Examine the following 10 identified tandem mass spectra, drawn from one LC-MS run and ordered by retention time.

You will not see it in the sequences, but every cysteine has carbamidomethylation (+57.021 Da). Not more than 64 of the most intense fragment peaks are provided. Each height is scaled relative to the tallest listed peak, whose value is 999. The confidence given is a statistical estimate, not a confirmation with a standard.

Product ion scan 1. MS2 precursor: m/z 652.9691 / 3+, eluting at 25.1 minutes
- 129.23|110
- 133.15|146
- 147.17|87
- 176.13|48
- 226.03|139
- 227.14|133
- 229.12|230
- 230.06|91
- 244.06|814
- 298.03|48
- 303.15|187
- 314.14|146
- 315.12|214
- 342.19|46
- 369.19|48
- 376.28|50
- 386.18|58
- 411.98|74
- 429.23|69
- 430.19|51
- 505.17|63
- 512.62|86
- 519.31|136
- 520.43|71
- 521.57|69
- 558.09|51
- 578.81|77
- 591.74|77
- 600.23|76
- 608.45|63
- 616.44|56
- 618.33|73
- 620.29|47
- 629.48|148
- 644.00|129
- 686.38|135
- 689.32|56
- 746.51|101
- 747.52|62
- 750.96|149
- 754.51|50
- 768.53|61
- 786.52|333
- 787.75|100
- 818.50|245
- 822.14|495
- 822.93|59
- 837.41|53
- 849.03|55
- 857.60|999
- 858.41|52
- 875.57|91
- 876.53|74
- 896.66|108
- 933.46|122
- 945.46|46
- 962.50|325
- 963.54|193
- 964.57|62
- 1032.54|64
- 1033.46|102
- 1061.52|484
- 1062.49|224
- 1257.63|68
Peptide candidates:
  DQAAAENPKVDPTDESNR (prob. 99%)
Fragment assignments: 226.03: b2-18; 229.12: b5^2+; 244.06: b2; 298.03: b3-17; 315.12: b3; 369.19: b4-17; 376.28: y3; 386.18: b4; 429.23: a5; 505.17: y4; 512.62: b10^2+; 620.29: y5; 629.48: y11^2+; 686.38: y12^2+; 750.96: y13^2+; 786.52: y14^2+; 818.50: y7; 822.14: y15^2+; 857.60: y16^2+; 933.46: y8; 1032.54: y9; 1257.63: y11

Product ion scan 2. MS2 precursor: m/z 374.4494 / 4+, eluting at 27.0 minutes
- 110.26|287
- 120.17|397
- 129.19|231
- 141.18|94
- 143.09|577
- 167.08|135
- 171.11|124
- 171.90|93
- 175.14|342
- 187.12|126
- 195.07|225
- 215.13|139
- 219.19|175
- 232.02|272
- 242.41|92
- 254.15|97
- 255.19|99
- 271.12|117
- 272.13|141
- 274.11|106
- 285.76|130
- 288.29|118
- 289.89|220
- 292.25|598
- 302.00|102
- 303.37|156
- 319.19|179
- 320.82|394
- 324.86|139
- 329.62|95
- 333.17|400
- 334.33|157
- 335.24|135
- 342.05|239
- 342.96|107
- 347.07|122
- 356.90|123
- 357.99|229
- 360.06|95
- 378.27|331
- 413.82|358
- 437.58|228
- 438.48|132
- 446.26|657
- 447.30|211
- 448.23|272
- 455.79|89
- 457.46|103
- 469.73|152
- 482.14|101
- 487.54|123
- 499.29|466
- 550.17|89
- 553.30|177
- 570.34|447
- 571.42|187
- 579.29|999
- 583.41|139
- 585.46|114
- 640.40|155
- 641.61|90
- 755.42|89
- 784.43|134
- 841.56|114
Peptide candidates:
  ANRLDVADGHLTGR (prob. 99%)
Fragment assignments: 175.14: y1; 215.13: y2-17; 232.02: y2; 285.76: b5^2+; 292.25: y5^2+; 320.82: y6^2+; 333.17: y3; 378.27: y7^2+; 413.82: y8^2+; 446.26: y4; 447.30: y4 isotope; 553.30: b5-17; 570.34: b5; 571.42: b5 isotope; 583.41: y5; 640.40: y6; 755.42: y7

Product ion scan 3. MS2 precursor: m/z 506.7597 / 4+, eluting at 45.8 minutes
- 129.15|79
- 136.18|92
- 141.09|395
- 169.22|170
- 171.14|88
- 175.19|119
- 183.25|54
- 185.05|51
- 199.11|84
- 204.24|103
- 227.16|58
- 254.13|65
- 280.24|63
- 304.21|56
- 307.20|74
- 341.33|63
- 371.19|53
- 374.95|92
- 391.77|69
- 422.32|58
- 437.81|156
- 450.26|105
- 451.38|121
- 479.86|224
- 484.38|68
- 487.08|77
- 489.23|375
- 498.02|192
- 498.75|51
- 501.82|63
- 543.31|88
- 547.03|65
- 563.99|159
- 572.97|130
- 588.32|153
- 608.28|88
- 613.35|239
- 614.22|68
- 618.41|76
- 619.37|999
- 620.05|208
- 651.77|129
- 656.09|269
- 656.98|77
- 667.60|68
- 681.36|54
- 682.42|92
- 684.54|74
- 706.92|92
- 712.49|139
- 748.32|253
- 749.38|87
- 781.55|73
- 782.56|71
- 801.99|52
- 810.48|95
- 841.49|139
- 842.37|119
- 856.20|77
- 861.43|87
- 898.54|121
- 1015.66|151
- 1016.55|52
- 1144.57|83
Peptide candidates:
  APPRPVYVEGPICHFER (prob. 99%)
Fragment assignments: 136.18: Imm-Y; 141.09: a2; 169.22: b2; 175.19: y1; 304.21: y2; 374.95: y5^2+; 422.32: b4; 451.38: y3; 479.86: y7^2+; 563.99: y9-18^2+; 572.97: y9^2+; 588.32: y4; 618.41: b6; 619.37: y15^3+; 651.77: y16^3+; 748.32: y5; 749.38: y5 isotope; 781.55: b7; 801.99: y13^2+; 861.43: y6; 1015.66: y8; 1016.55: y8 isotope; 1144.57: y9

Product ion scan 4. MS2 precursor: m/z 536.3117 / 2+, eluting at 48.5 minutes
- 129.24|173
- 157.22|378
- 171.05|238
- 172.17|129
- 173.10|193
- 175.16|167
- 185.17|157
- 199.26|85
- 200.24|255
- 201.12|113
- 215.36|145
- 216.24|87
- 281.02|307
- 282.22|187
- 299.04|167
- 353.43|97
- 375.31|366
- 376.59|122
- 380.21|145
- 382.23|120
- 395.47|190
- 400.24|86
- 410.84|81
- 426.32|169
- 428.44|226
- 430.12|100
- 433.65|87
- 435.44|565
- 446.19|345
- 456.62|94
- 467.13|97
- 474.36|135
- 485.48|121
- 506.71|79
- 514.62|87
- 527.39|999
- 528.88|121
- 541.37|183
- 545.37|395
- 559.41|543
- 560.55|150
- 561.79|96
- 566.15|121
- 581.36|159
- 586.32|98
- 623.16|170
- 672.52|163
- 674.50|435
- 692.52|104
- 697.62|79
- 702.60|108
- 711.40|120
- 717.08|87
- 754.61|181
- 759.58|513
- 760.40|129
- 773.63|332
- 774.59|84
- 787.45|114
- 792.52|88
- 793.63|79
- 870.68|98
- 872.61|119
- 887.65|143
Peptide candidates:
  QAVVEAVLSR (prob. 99%)
Fragment assignments: 157.22: y1-18; 175.16: y1; 200.24: b2; 375.31: y3; 380.21: b4-18; 474.36: y4; 545.37: y5; 581.36: b6-17; 674.50: y6; 697.62: b7; 773.63: y7; 774.59: y7 isotope; 792.52: b8-18; 872.61: y8

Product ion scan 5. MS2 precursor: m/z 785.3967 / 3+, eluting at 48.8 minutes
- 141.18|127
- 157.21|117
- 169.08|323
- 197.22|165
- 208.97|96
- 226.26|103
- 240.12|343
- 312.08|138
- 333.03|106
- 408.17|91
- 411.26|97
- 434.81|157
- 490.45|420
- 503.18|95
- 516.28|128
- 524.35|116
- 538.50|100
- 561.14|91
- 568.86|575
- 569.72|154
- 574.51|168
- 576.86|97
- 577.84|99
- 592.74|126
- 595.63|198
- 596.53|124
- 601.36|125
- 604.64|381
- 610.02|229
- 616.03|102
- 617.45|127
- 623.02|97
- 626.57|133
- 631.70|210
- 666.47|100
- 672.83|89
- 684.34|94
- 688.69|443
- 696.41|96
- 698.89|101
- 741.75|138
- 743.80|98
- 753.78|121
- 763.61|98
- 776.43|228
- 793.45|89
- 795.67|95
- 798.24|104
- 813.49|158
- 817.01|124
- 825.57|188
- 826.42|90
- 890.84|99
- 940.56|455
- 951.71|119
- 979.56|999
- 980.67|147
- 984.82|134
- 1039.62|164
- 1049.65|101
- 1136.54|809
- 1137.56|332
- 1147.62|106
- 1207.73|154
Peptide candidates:
  IAERVPAGGQPAAPVDETFDASR (prob. 99%)
Fragment assignments: 157.21: a2 or y1-18; 490.45: b10^2+; 568.86: y10^2+; 574.51: b12^2+; 595.63: y5 or y11-18^2+; 604.64: y11^2+; 610.02: b13^2+; 666.47: b6; 688.69: y13^2+; 696.41: y6; 825.57: y7; 826.42: y7 isotope; 940.56: y8; 951.71: a10; 979.56: b10; 980.67: b10 isotope; 1039.62: y9; 1136.54: y10; 1137.56: y10 isotope; 1147.62: b12; 1207.73: y11

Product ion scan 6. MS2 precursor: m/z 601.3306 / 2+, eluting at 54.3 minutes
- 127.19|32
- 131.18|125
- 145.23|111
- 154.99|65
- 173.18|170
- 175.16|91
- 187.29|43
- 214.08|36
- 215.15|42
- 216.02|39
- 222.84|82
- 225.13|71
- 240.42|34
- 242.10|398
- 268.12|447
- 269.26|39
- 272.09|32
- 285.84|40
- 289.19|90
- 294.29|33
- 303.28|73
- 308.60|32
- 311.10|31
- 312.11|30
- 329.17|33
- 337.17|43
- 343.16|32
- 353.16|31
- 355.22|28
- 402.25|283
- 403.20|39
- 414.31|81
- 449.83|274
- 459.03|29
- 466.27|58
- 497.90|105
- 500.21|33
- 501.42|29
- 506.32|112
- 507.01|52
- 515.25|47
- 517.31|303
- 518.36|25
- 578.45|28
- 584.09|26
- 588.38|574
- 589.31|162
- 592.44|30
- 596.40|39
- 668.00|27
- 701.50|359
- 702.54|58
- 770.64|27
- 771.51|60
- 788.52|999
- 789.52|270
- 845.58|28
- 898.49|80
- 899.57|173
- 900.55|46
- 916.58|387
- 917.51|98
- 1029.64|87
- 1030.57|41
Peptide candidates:
  ATLQSLADLNR (prob. 99%)
Fragment assignments: 145.23: a2; 173.18: b2; 175.16: y1; 268.12: b3-18; 289.19: y2; 402.25: y3; 403.20: y3 isotope; 414.31: b4; 449.83: y8-18^2+; 506.32: y9-18^2+; 517.31: y4; 518.36: y4 isotope; 588.38: y5; 589.31: y5 isotope; 592.44: prec-18^2+; 596.40: b6-18; 701.50: y6; 702.54: y6 isotope; 771.51: y7-17; 788.52: y7; 789.52: y7 isotope; 898.49: y8-18; 899.57: y8-17; 900.55: y8-17 isotope; 916.58: y8; 917.51: y8 isotope; 1029.64: y9; 1030.57: y9 isotope

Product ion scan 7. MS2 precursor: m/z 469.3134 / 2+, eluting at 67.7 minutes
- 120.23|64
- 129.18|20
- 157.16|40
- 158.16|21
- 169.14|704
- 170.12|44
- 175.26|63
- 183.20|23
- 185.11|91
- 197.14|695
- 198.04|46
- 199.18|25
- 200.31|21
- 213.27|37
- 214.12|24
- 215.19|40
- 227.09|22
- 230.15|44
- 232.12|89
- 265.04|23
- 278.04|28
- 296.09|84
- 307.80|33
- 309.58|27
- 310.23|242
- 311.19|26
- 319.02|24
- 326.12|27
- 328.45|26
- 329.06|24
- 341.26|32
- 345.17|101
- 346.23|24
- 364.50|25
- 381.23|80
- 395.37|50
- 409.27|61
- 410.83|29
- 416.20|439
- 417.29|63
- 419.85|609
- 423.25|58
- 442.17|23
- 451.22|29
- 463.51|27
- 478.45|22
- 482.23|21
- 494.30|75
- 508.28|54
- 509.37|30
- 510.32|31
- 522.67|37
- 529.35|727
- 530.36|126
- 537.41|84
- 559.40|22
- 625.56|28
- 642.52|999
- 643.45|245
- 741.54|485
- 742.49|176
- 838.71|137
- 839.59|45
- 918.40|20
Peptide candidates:
  VPVLLALGR (prob. 99%)
Fragment assignments: 157.16: y1-18; 169.14: a2; 175.26: y1; 197.14: b2; 215.19: y2-17; 232.12: y2; 296.09: b3; 345.17: y3; 381.23: a4; 409.27: b4; 416.20: y4; 417.29: y4 isotope; 419.85: y8^2+; 529.35: y5; 530.36: y5 isotope; 642.52: y6; 643.45: y6 isotope; 741.54: y7; 742.49: y7 isotope; 838.71: y8; 839.59: y8 isotope

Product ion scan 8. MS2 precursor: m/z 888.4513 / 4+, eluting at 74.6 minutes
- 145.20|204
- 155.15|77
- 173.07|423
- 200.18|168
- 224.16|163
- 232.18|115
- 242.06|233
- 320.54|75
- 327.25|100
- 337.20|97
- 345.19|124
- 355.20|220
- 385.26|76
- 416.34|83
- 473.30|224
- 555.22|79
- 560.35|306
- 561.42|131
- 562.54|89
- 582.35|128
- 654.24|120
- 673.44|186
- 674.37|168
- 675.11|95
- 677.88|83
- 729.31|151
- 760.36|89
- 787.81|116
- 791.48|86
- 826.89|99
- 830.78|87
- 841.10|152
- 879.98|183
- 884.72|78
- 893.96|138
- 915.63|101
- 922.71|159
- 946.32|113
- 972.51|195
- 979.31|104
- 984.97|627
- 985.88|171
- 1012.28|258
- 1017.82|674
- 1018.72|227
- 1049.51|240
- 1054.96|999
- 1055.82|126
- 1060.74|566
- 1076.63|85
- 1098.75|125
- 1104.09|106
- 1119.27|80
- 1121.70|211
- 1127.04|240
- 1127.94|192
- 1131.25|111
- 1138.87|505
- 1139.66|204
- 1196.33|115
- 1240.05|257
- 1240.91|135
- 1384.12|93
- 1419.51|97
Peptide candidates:
  ATSIQVDASTVSDPEKFKQFQEAQNQLSGALGR (prob. 99%)
Fragment assignments: 145.20: a2; 155.15: b2-18; 173.07: b2; 232.18: y2; 242.06: b3-18; 327.25: y3-18; 337.20: y7^2+; 345.19: y3; 355.20: b4-18; 416.34: y4; 473.30: y5; 560.35: y6; 561.42: y6 isotope; 582.35: b6-18; 673.44: y7; 826.89: y22^3+; 915.63: y9; 922.71: y25^3+; 984.97: y27^3+; 1127.04: y31^3+; 1138.87: y20^2+; 1196.33: y21^2+; 1240.05: y22^2+

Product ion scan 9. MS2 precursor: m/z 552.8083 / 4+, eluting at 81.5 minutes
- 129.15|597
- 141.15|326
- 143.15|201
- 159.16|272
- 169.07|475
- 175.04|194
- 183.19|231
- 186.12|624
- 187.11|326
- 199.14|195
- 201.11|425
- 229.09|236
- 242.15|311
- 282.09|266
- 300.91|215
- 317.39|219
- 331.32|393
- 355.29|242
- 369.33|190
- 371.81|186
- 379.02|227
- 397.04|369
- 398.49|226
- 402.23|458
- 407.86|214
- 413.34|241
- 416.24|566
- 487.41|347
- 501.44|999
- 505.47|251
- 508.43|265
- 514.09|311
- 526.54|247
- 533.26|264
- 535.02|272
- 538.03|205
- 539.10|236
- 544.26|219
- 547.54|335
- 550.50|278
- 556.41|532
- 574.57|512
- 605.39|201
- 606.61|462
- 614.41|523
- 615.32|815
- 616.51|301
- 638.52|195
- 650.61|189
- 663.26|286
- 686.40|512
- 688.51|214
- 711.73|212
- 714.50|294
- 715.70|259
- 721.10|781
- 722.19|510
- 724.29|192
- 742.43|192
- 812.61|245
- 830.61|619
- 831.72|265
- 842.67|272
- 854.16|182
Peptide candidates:
  LKPEGETAEAAPALDTLVAALK (prob. 99%)
Fragment assignments: 129.15: y1-18; 242.15: b2; 331.32: y3; 402.23: y4; 501.44: y5; 514.09: b10^2+; 556.41: y11^2+; 614.41: y6; 812.61: y8-18; 830.61: y8; 831.72: y8 isotope; 842.67: y17^2+

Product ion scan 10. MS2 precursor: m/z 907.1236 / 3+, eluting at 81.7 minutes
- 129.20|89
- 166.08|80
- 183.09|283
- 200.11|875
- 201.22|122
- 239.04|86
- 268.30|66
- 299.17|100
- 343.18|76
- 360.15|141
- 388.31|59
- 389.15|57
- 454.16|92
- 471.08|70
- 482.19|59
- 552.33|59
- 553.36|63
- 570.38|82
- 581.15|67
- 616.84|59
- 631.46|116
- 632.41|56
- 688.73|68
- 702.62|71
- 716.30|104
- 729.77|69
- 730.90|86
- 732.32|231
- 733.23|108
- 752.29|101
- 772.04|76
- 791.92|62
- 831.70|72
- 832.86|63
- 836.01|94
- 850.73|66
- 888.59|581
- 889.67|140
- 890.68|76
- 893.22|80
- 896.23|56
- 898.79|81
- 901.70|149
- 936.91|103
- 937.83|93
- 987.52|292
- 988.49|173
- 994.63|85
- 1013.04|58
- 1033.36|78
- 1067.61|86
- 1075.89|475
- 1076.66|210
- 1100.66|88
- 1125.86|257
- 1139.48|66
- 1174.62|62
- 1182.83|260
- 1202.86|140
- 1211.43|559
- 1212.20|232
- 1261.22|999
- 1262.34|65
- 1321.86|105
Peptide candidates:
  AQVGDVYNAEDVEKTLVGVTNEVNR (prob. 99%)
Fragment assignments: 183.09: b2-17; 200.11: b2; 299.17: b3; 388.31: y3; 454.16: b5-17; 471.08: b5; 553.36: b6-17; 570.38: b6; 631.46: y5 or b12^2+; 716.30: b7-17; 729.77: y13^2+; 732.32: y6; 888.59: y8; 889.67: y8 isotope; 901.70: y16^2+; 936.91: y17^2+; 987.52: y9; 988.49: y9 isotope; 1075.89: y19^2+; 1100.66: y10; 1182.83: y21^2+; 1211.43: y22^2+

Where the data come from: The sample comes from Methylorubrum extorquens PA1. The proteins had been digested by trypsin. Recorded with HCD fragmentation (instrument: Orbitrap Fusion). Fragment m/z values are accurate only to about 0.5.